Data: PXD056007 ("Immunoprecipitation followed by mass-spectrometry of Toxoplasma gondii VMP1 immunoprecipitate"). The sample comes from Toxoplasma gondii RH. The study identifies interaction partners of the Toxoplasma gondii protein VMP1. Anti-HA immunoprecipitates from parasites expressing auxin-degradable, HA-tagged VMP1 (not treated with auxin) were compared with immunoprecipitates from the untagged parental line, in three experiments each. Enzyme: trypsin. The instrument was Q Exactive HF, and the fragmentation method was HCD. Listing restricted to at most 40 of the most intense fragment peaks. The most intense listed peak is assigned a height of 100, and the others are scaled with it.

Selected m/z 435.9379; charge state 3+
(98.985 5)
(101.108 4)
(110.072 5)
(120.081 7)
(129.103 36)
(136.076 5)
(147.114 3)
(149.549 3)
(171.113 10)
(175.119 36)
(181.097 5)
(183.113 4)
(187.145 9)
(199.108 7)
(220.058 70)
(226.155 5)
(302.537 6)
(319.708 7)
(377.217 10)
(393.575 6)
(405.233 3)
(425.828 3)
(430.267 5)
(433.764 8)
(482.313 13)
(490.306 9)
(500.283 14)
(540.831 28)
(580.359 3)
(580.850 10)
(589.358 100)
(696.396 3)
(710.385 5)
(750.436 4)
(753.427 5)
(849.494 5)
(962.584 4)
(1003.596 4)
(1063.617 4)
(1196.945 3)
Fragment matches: 175.119 -> y1 +R | 482.313 -> y4 +PPI | 319.708 -> y5(2+) +R | 433.764 -> y7(2+) +VE | 490.306 -> y8(2+) +I | 540.831 -> y9(2+) +T | 589.358 -> y10(2+) +P | 226.155 -> b2 +KP | 849.494 -> y7-NH3 | 962.584 -> y8-NH3 | 580.850 -> y10-NH3(2+) | 101.108 -> a1 | 430.267 -> parent-NH3(3+) | 171.113 -> int(PT-CO) | 181.097 -> int(PT-H2O) | 199.108 -> int(PT)
ID: KPTIVERPPIR (99%)
Molecular formula: C59H104N18O15
Monoisotopic mass: 1304.7929 Da
Error: -0.8 ppm
Intensity explained: 54%
Observed mass: 1304.792 Da
Stretches of unproven order: V5-E6, P8-I10